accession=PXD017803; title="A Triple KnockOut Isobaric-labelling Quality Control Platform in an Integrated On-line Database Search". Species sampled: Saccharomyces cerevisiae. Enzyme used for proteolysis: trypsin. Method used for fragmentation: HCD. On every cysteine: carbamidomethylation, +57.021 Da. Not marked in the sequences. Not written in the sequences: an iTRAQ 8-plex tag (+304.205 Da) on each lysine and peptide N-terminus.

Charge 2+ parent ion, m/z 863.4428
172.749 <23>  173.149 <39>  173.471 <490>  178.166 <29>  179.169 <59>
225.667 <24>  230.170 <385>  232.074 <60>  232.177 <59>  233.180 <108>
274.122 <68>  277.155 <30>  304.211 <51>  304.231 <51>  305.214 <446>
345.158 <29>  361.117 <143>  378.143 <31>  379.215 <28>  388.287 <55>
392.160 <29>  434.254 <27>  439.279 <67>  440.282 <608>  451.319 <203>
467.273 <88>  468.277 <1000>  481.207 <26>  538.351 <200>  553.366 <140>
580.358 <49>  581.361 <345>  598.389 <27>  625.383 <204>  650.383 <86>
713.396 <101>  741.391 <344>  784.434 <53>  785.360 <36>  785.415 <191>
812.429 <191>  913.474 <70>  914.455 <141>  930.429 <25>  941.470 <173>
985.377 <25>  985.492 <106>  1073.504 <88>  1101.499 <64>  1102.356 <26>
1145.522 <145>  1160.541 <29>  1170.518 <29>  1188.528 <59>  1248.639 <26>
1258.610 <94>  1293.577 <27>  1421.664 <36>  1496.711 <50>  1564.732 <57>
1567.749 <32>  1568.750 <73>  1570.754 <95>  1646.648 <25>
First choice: YICAECSSK [99%]
Mods: only the fixed ones
Error: +1.4 ppm
Intensity explained: 69%
Bonds covered: 8 of 8
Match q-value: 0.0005
Species: Saccharomyces cerevisiae
Order not fixed by the main ion series: none
Matched peaks:
172.749 <23>[n/a]  173.149 <39>[n/a]  173.471 <490>[n/a]  178.166 <29>[n/a]  179.169 <59>[n/a]
225.667 <24>[n/a]  230.170 <385>[n/a]  232.074 <60>[int CA]  232.177 <59>[n/a]  233.180 <108>[n/a]
274.122 <68>[int IC]  277.155 <30>[n/a]  304.211 <51>[n/a]  304.231 <51>[n/a]  305.214 <446>[cleaved tag]
345.158 <29>[int ICA]  361.117 <143>[int CAE]  378.143 <31>[n/a]  379.215 <28>[n/a]  388.287 <55>[n/a]
392.160 <29>[n/a]  434.254 <27>[n/a]  439.279 <67>[n/a]  440.282 <608>[a1]  451.319 <203>[y1]
467.273 <88>[n/a]  468.277 <1000>[b1]  481.207 <26>[n/a]  538.351 <200>[y2]  553.366 <140>[a2]
580.358 <49>[n/a]  581.361 <345>[b2]  598.389 <27>[n/a]  625.383 <204>[y3]  650.383 <86>[n/a]
713.396 <101>[a3]  741.391 <344>[b3]  784.434 <53>[a4]  785.360 <36>[n/a]  785.415 <191>[y4]
812.429 <191>[b4]  913.474 <70>[a5]  914.455 <141>[y5]  930.429 <25>[n/a]  941.470 <173>[b5]
985.377 <25>[n/a]  985.492 <106>[y6]  1073.504 <88>[a6]  1101.499 <64>[b6]  1102.356 <26>[n/a]
1145.522 <145>[y7]  1160.541 <29>[a7]  1170.518 <29>[b7-H2O]  1188.528 <59>[b7]  1248.639 <26>[n/a]
1258.610 <94>[y8]  1293.577 <27>[n/a]  1421.664 <36>[n/a]  1496.711 <50>[n/a]  1564.732 <57>[n/a]
1567.749 <32>[n/a]  1568.750 <73>[n/a]  1570.754 <95>[n/a]  1646.648 <25>[n/a]